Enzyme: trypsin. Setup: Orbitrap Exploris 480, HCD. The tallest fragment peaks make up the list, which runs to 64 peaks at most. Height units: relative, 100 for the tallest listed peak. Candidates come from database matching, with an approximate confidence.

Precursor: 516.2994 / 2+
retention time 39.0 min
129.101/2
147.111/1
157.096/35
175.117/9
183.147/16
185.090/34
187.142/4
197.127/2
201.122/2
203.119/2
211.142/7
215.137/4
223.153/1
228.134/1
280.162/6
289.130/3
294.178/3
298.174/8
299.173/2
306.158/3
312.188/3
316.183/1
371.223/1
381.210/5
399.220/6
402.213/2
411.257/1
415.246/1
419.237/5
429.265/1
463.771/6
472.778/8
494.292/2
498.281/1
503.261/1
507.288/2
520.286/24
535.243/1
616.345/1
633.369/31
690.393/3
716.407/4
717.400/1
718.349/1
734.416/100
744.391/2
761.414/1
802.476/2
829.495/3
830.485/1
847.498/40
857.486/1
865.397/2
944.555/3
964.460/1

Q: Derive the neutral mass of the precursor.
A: From (m/z − 1.00728) × 2 we get 1030.584 Da.

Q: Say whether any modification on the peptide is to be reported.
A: No.

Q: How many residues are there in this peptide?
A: 9 residues in total.

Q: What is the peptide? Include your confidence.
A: SPITLTIMR
ID confidence: almost certain

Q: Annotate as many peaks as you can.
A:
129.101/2 ?
147.111/1 ?
157.096/35 a2
175.117/9 y1
183.147/16 internal PI-CO
185.090/34 b2
187.142/4 internal IT-CO
197.127/2 internal IT-H2O
201.122/2 ?
203.119/2 ?
211.142/7 internal PI
215.137/4 internal IT
223.153/1 ?
228.134/1 ?
280.162/6 b3-H2O
289.130/3 y2-NH3
294.178/3 internal PIT-H2O
298.174/8 b3
299.173/2 ?
306.158/3 y2
312.188/3 internal PIT
316.183/1 internal TLT
371.223/1 a4
381.210/5 b4-H2O
399.220/6 b4
402.213/2 y3-NH3
411.257/1 ?
415.246/1 y7-H2O++
419.237/5 y3
429.265/1 internal ITLT
463.771/6 y8-H2O++
472.778/8 y8++
494.292/2 b5-H2O
498.281/1 ?
503.261/1 y4-NH3
507.288/2 prec-H2O++
520.286/24 y4
535.243/1 ?
616.345/1 y5-NH3
633.369/31 y5
690.393/3 ?
716.407/4 y6-H2O
717.400/1 ?
718.349/1 ?
734.416/100 y6
744.391/2 ?
761.414/1 ?
802.476/2 ?
829.495/3 y7-H2O
830.485/1 ?
847.498/40 y7
857.486/1 ?
865.397/2 ?
944.555/3 y8
964.460/1 ?

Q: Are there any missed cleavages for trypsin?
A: There are none.

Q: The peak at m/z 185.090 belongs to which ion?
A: m/z 185.090 is b2: the first 2 residues (SP), charge 1+.

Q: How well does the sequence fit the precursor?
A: That is an error of -0.2 ppm, since the calculated m/z is 516.2995.

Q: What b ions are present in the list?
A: b2, b3 and b4.